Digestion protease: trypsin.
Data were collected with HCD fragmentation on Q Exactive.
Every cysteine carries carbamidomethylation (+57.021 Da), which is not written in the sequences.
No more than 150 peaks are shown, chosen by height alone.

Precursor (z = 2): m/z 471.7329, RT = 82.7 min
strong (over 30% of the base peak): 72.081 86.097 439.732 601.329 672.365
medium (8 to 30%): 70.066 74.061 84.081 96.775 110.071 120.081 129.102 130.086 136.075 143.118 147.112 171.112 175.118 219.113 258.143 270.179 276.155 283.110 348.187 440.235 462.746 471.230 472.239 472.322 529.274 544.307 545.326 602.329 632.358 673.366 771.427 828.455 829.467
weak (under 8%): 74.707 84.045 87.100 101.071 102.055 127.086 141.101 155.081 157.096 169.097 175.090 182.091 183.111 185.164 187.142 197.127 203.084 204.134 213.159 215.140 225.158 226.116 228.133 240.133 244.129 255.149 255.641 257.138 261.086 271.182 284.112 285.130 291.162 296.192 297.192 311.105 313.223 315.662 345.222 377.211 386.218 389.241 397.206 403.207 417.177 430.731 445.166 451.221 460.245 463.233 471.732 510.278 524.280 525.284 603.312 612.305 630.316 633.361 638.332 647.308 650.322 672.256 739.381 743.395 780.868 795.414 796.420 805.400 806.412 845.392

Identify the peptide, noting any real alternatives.
M(ox)YSGVLEK
Posterior probability: 0.99

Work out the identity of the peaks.
72.081 (imm V), 84.045 (imm E-18), 84.081 (imm K-17), 86.097 (imm L/I), 87.100 (imm L/I iso1), 102.055 (imm E), 129.102 (y1-18), 130.086 (y1-17), 136.075 (imm Y), 147.112 (y1), 226.116 (SGV-18 internal), 244.129 (SGV internal), 258.143 (y2-18), 276.155 (y2), 283.110 (a2), 284.112 (a2 iso1), 311.105 (b2), 389.241 (y3), 439.732 (prec-64^2), 440.235 (prec-64^2 iso1), 471.732 (prec^2), 545.326 (y5), 603.312 (b6-64), 632.358 (y6), 633.361 (y6 iso1), 795.414 (y7), 796.420 (y7 iso1)
Probable second peptide in the scan: LGVAGPVGSGK, 2+, precursor 471.27. Ions: 171.112 (b2), 204.134 (y2), 270.179 (b3), 348.187 (y4), 544.307 (y6), 601.329 (y7), 672.365 (y8), 828.455 (y10)